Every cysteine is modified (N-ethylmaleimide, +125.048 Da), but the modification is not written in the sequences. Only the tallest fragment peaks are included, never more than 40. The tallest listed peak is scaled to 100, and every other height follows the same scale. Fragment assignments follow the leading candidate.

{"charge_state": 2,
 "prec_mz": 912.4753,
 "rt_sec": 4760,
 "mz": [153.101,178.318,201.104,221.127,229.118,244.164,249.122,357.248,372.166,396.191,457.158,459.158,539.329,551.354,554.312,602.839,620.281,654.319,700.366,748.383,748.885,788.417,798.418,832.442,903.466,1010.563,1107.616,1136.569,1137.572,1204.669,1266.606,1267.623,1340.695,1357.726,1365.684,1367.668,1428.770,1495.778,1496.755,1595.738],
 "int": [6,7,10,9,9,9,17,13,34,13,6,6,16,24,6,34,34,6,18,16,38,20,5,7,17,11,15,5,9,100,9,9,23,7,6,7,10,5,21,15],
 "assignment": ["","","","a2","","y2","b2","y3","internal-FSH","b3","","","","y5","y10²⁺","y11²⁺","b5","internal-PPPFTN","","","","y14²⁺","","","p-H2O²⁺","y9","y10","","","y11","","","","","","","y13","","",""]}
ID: TFFSHPPPFTNPPLPK
Match confidence: confident
Next best: none
Modifications: none | Elemental formula: C90H126N20O21 | Share of listed intensity explained: 59% | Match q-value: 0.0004 | Observed mass: 1822.936 Da | Stretches of unproven order: T1-F2, S4-H5, P8-N11, P15-K16

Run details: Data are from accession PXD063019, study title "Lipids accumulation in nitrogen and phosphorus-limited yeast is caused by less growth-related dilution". Organisms in this study: Yarrowia lipolytica and Rhodotorula toruloides. The proteins were cleaved with trypsin. Fragmentation was done with HCD.